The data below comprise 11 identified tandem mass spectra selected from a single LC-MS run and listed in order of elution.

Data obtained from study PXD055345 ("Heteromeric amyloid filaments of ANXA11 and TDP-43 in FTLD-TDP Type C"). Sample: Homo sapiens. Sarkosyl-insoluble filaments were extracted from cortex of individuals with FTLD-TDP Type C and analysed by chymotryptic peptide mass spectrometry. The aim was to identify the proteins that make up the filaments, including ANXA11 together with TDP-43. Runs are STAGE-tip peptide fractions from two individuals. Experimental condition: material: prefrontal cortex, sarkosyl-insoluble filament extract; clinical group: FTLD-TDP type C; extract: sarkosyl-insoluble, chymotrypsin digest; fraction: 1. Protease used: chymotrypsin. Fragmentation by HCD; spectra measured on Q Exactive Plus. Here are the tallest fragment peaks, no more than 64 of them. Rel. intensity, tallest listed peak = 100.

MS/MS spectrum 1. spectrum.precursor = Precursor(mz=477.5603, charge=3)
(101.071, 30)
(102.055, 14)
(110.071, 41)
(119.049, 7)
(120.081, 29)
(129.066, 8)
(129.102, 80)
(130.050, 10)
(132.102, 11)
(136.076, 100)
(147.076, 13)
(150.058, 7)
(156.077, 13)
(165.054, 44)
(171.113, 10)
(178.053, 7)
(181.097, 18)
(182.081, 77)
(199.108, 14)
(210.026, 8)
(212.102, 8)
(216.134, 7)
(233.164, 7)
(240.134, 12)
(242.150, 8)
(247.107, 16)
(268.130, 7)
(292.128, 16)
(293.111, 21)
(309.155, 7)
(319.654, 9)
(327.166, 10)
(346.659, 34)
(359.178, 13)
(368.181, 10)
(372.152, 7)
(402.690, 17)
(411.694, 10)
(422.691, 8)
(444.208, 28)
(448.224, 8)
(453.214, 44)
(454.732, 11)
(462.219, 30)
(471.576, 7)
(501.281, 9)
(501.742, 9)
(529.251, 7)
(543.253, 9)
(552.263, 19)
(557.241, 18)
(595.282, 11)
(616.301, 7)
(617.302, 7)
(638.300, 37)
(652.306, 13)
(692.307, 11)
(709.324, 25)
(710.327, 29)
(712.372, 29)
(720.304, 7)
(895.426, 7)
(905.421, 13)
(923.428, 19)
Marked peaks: 182.08 = y1, 638.30 = b5, 319.65 = b5^2, 368.18 = b6^2, 411.69 = b7^2, 923.43 = b8, 462.22 = b8^2, 292.13 = y2-H2O, 293.11 = y2-NH3, 359.18 = b6-H2O^2, 402.69 = b7-H2O^2, 905.42 = b8-H2O, 453.21 = b8-H2O^2, 501.74 = b9-H2O^2, 552.26 = b10-H2O^2, 616.30 = b11-H2O^2, 101.07 = a1, 171.11 = internal TP-CO, 181.10 = internal TP-H2O, 199.11 = internal TP, 309.16 = internal PTQ-H2O, 327.17 = internal PTQ, 102.06 = imm E, 110.07 = imm H, 136.08 = imm Y
Putative peptide: QRHSEPSTPTQY, 0.90
Intensity explained: 50%

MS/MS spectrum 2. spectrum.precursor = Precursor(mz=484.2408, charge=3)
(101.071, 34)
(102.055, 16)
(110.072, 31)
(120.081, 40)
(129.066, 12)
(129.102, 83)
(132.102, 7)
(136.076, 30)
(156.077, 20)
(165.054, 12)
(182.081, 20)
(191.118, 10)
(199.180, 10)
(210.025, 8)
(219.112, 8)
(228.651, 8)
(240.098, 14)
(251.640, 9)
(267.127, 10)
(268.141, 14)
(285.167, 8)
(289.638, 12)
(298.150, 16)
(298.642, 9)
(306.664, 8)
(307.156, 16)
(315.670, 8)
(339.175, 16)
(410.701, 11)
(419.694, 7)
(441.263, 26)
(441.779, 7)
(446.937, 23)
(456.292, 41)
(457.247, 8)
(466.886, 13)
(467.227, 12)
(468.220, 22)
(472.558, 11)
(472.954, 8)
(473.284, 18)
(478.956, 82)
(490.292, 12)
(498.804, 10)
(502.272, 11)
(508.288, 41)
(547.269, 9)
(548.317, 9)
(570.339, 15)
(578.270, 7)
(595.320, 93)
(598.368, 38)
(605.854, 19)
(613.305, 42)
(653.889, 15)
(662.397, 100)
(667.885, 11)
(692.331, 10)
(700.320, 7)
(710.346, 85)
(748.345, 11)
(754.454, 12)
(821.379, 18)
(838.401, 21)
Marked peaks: 182.08 = y1, 508.29 = y4, 595.32 = y5, 710.35 = y6, 838.40 = y7, 285.17 = b2, 613.31 = b5, 307.16 = b5^2, 692.33 = y6-H2O, 821.38 = y7-NH3, 410.70 = y7-H2O^2, 268.14 = b2-NH3, 339.18 = b3-NH3, 468.22 = b4-NH3, 298.15 = b5-H2O^2, 298.64 = b5-NH3^2, 419.69 = b7-H2O^2, 101.07 = a1, 102.06 = imm E, 136.08 = imm Y
Putative peptide: QRAEQQDSGRLY, 0.99
Intensity explained: 38%

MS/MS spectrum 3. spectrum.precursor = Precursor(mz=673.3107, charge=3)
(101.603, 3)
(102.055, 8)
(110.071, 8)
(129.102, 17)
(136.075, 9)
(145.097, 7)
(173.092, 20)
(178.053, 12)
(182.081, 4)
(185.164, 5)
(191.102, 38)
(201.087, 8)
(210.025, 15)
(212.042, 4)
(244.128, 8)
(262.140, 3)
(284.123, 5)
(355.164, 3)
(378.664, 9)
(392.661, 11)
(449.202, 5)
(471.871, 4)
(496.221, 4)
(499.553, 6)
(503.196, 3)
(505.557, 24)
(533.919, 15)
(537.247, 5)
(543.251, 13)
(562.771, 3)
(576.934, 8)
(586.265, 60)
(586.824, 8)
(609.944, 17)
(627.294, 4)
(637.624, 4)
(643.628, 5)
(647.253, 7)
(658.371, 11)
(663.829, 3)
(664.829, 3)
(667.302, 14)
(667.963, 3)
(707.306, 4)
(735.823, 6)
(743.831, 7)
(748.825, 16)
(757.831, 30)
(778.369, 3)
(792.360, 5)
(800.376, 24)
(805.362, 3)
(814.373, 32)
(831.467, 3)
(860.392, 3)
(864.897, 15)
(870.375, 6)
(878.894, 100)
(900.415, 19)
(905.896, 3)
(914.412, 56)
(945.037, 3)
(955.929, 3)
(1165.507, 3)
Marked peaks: 191.10 = y2, 262.14 = y3, 647.25 = b6, 392.66 = b7^2, 449.20 = b8^2, 562.77 = b10^2, 627.29 = b11^2, 707.31 = b12^2, 757.83 = b13^2, 814.37 = b14^2, 878.89 = b15^2, 914.41 = b16^2, 173.09 = y2-H2O, 244.13 = y3-H2O, 748.83 = b13-H2O^2, 805.36 = b14-H2O^2, 870.38 = b15-NH3^2, 905.90 = b16-NH3^2, 955.93 = b17-H2O^2, 667.30 = prec-H2O^3, 201.09 = internal EA, 102.06 = imm E, 110.07 = imm H
Putative peptide: RC[+57.0215]GESGHLAREC[+57.0215]TIEATA, 0.99
Intensity explained: 51%

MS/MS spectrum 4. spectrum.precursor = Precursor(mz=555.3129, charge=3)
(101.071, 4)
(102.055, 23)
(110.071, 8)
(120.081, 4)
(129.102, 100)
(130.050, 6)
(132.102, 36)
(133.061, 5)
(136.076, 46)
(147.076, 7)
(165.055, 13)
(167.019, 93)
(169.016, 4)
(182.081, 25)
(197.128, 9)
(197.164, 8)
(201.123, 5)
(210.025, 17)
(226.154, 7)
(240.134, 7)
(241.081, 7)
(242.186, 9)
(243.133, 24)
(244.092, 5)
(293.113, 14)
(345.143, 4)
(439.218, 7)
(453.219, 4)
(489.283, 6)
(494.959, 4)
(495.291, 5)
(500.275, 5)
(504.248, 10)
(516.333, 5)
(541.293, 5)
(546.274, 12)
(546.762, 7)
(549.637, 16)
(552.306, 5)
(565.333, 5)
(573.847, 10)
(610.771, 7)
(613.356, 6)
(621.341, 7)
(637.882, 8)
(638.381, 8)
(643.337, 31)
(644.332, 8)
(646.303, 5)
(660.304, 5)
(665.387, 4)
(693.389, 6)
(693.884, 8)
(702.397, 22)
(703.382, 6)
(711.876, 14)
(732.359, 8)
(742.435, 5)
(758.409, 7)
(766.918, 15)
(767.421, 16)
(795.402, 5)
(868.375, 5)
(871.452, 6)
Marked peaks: 182.08 = y1, 439.22 = y3, 552.31 = y4, 665.39 = y5, 711.88 = y11^2, 242.19 = b2, 871.45 = b7, 500.28 = b8^2, 613.36 = b10^2, 293.11 = y2-H2O, 549.64 = prec-NH3^3, 102.06 = imm E, 136.08 = imm Y
Putative peptide: KIKEENEKLLKEY, 0.99
Intensity explained: 22%

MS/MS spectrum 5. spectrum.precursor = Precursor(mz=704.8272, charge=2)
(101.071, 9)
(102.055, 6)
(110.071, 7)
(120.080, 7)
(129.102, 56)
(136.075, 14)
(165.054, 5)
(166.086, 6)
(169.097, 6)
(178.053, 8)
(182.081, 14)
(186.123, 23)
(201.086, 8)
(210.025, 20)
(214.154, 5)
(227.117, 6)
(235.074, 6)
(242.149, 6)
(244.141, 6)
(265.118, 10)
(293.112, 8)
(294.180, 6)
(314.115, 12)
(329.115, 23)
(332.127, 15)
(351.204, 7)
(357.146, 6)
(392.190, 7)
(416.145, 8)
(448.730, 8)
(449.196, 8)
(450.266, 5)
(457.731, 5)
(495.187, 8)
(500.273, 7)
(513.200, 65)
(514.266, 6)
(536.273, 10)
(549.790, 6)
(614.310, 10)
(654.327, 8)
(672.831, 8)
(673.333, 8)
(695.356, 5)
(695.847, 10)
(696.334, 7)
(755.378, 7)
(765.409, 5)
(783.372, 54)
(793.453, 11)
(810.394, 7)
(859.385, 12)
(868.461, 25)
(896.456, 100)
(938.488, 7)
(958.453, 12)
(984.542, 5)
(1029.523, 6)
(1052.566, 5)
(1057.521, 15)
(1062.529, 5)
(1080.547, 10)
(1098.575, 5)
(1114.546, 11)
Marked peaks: 182.08 = y1, 329.12 = y2, 416.15 = y3, 513.20 = y4, 244.14 = b2, 654.33 = b6, 783.37 = b7, 392.19 = b7^2, 896.46 = b8, 448.73 = b8^2, 1080.55 = b10, 265.12 = y2-CH4SO, 495.19 = y4-H2O, 1062.53 = b10-H2O, 755.38 = a7, 868.46 = a8, 672.83 = prec-CH4SO^2, 235.07 = internal SM[+15.9949], 314.12 = internal PSM[+15.9949]-H2O, 332.13 = internal PSM[+15.9949], 101.07 = imm Q, 102.06 = imm E, 136.08 = imm Y, 673.33 = prec-CH4SO^2 iso1
Putative peptide: SRPNAQELPSM[+15.9949]Y, 0.99
Intensity explained: 54%

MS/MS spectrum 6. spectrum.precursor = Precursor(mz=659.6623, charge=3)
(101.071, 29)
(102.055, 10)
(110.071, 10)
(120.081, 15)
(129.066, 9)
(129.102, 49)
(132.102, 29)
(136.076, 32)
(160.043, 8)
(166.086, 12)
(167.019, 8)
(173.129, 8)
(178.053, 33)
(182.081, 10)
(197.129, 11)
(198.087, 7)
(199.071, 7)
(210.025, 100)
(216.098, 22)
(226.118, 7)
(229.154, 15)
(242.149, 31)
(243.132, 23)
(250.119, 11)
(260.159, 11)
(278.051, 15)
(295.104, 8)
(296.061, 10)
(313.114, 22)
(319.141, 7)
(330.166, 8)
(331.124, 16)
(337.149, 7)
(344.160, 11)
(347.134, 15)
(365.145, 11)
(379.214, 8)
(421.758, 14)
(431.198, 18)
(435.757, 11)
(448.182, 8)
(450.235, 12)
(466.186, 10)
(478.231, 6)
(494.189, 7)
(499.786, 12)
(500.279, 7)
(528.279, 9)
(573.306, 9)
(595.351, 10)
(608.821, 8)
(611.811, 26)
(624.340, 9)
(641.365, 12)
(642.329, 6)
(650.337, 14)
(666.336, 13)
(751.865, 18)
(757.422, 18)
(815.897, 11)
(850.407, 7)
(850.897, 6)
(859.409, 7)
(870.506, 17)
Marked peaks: 132.10 = y1, 260.16 = y2, 573.31 = b5, 757.42 = b7, 379.21 = b7^2, 870.51 = b8, 435.76 = b8^2, 499.79 = b9^2, 608.82 = b11^2, 666.34 = b12^2, 751.87 = b14^2, 815.90 = b15^2, 859.41 = b16^2, 242.15 = y2-H2O, 243.13 = y2-NH3, 330.17 = y3-NH3, 226.12 = b2-NH3, 850.41 = b16-H2O^2, 850.90 = b16-NH3^2, 101.07 = imm Q
Putative peptide: NKKDSALIQM[+15.9949]ADGNQSQL, 0.99
Intensity explained: 30%

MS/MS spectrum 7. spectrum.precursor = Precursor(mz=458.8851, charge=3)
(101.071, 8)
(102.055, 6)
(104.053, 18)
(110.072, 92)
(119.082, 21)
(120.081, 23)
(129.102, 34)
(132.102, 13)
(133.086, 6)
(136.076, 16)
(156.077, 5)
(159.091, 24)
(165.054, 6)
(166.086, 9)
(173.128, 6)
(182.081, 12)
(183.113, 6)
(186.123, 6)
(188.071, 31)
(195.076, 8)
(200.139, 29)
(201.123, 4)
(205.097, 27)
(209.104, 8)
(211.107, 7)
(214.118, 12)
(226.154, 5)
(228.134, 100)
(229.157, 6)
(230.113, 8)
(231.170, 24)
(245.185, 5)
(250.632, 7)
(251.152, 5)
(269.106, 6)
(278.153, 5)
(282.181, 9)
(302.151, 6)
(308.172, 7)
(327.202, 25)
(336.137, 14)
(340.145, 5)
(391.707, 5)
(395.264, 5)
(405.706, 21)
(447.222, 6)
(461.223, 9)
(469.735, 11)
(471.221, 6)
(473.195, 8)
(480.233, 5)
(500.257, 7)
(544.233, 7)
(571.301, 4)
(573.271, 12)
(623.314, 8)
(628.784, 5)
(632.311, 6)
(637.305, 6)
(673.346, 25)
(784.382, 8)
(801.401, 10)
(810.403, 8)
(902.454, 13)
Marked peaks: 205.10 = y1, 336.14 = y2, 473.20 = y3, 544.23 = y4, 573.27 = y9^2, 637.31 = y10^2, 230.11 = b2, 500.26 = b4, 250.63 = b4^2, 902.45 = b8, 628.78 = y10-NH3^2, 308.17 = internal VAH, 340.15 = internal AHM, 101.07 = imm Q, 104.05 = imm M, 110.07 = imm H, 159.09 = imm W
Putative peptide: TQNRMTVAHMW, 0.99
Intensity explained: 31%

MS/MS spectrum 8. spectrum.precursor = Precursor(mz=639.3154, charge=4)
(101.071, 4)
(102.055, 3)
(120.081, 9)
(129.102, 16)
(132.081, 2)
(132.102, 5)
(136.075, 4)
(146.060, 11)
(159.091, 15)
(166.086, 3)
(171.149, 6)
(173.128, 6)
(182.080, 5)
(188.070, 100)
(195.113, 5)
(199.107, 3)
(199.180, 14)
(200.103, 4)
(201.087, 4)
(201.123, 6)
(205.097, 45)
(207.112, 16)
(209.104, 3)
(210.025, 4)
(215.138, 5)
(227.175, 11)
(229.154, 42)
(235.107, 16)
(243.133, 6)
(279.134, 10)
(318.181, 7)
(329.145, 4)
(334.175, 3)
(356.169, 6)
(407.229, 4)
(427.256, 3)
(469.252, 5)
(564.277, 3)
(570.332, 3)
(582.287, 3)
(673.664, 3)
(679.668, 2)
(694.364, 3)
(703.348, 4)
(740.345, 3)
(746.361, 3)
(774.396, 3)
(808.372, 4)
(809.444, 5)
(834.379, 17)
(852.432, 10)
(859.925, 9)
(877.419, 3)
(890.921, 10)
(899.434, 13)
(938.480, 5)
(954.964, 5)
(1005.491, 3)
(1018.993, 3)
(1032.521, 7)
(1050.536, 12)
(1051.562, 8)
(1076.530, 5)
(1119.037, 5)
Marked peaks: 205.10 = y1, 318.18 = y2, 235.11 = b2, 334.18 = b3, 834.38 = b15^2, 890.92 = b16^2, 954.96 = b17^2, 1018.99 = b18^2, 679.67 = b18^3, 703.35 = b19^3, 1119.04 = b20^2, 746.36 = b20^3, 207.11 = a2, 329.15 = internal QAE, 101.07 = imm Q, 102.06 = imm E, 120.08 = imm F, 159.09 = imm W
Putative peptide: SFVNC[+57.0215]KKALETC[+57.0215]GGDLKQAEIW, 0.90
Intensity explained: 30%
Likely also present: LIIETSTIKPY [z=2] - 182.08 = y1, 227.18 = b2, 279.13 = y2, 407.23 = y3, 809.44 = y7, 938.48 = y8, 1051.56 = y9

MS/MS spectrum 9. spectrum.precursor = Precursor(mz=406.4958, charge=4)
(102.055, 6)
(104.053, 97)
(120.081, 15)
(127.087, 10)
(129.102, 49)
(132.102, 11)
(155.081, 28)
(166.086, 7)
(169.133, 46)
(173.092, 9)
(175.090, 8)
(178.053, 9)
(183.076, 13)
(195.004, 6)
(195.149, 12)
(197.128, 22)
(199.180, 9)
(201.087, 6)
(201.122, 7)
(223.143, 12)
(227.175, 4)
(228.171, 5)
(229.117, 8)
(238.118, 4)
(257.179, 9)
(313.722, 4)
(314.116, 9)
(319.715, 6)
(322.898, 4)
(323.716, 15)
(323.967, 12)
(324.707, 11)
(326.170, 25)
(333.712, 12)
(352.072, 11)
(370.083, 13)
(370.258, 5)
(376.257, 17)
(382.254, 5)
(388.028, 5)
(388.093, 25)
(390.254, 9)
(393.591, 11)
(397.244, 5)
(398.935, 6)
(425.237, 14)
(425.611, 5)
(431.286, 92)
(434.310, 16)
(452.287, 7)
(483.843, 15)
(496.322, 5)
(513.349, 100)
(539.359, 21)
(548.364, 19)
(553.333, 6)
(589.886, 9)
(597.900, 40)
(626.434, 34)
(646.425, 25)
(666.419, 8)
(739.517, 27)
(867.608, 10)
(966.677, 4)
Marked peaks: 132.10 = y1, 513.35 = y4, 257.18 = y4^2, 626.43 = y5, 313.72 = y5^2, 739.52 = y6, 370.26 = y6^2, 867.61 = y7, 434.31 = y7^2, 966.68 = y8, 483.84 = y8^2, 322.90 = y8^3, 548.36 = y9^2, 597.90 = y10^2, 398.94 = y10^3, 646.43 = y11^2, 431.29 = y11^3, 323.72 = y11^4, 201.09 = b2, 496.32 = y4-NH3, 539.36 = y9-H2O^2, 183.08 = b2-H2O, 314.12 = b3-H2O, 102.06 = a1, 173.09 = a2, 169.13 = internal PV-CO, 197.13 = internal PV, 199.18 = internal LL-CO, 201.12 = internal VE-CO, 227.18 = internal LL, 228.17 = internal VK, 229.12 = internal VE, 326.17 = internal PVE, 382.25 = internal PRK, 425.24 = internal PVEV, 553.33 = internal PVEVK, 666.42 = internal PVEVKL, 104.05 = imm M, 323.97 = y11^4 iso1
Putative peptide: EAMPVEVKLLPRKL, 0.99
Intensity explained: 72%

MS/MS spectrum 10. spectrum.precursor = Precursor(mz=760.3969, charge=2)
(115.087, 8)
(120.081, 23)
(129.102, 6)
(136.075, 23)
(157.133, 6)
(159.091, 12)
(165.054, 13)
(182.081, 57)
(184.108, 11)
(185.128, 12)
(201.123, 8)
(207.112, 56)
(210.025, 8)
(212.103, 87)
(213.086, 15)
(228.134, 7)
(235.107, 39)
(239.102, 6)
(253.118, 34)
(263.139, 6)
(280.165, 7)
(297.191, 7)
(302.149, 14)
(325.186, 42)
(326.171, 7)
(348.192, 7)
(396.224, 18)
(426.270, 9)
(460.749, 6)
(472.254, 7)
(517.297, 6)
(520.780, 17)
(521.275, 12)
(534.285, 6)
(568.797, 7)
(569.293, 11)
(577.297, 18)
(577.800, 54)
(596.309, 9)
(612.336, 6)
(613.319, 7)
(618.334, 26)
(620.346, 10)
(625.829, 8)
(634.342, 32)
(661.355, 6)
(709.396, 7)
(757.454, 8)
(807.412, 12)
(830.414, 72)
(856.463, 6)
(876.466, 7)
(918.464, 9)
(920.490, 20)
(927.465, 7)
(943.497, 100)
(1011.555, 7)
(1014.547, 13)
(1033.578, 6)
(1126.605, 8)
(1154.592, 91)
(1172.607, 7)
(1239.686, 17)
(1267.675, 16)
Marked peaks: 182.08 = y1, 253.12 = y2, 577.30 = y5, 1172.61 = y10, 235.11 = b2, 348.19 = b3, 618.33 = b5, 830.41 = b7, 943.50 = b8, 472.25 = b8^2, 520.78 = b9^2, 1154.59 = b10, 577.80 = b10^2, 1267.68 = b11, 634.34 = b11^2, 521.28 = y9-NH3^2, 568.80 = b10-H2O^2, 625.83 = b11-NH3^2, 207.11 = a2, 1126.61 = a10, 1239.69 = a11, 157.13 = internal LA-CO, 184.11 = internal PN-CO, 185.13 = internal LA, 212.10 = internal PN, 213.09 = internal PD, 228.13 = internal LN, 325.19 = internal LPN, 326.17 = internal PDL, 396.22 = internal PNLA, 120.08 = imm F, 136.08 = imm Y
Putative peptide: SFLNRPDLPNLAY, 0.99
Intensity explained: 77%

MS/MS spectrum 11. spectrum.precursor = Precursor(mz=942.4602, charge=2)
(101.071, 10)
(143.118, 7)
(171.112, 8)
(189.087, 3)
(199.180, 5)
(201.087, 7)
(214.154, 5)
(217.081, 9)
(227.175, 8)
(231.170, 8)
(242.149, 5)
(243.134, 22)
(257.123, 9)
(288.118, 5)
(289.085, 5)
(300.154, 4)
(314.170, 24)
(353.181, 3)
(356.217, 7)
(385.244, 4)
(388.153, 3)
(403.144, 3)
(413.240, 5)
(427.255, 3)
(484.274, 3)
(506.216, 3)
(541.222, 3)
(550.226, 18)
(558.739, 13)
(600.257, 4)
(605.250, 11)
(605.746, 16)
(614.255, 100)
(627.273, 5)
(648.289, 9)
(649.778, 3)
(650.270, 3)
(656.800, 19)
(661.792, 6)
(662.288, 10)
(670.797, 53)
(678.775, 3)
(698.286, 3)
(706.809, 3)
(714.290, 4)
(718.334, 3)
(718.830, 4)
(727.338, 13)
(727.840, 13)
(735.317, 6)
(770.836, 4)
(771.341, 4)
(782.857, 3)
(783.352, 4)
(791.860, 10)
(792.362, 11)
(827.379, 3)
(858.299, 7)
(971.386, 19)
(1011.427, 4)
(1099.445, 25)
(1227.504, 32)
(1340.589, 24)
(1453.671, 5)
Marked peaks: 231.17 = y2, 217.08 = b2, 288.12 = b3, 403.14 = b4, 858.30 = b8, 971.39 = b9, 1099.45 = b10, 550.23 = b10^2, 1227.50 = b11, 614.26 = b11^2, 1340.59 = b12, 670.80 = b12^2, 1453.67 = b13, 727.34 = b13^2, 791.86 = b14^2, 827.38 = b15^2, 413.24 = y4-H2O, 541.22 = b10-H2O^2, 605.25 = b11-H2O^2, 605.75 = b11-NH3^2, 661.79 = b12-H2O^2, 662.29 = b12-NH3^2, 718.33 = b13-H2O^2, 718.83 = b13-NH3^2, 782.86 = b14-H2O^2, 783.35 = b14-NH3^2, 189.09 = a2, 143.12 = internal AV-CO, 171.11 = internal AV, 199.18 = internal IL-CO, 201.09 = internal EA, 214.15 = internal IQ-CO, 227.18 = internal IL, 242.15 = internal IQ, 243.13 = internal LE, 257.12 = internal QQ, 300.15 = internal EAV, 314.17 = internal LEA, 356.22 = internal ILE, 427.26 = internal ILEA, 484.27 = internal QILE, 101.07 = imm Q, 727.84 = b13^2 iso1, 792.36 = b14^2 iso1
Putative peptide: SEADASHC[+57.0215]IQQILEAVL, 0.99
Intensity explained: 84%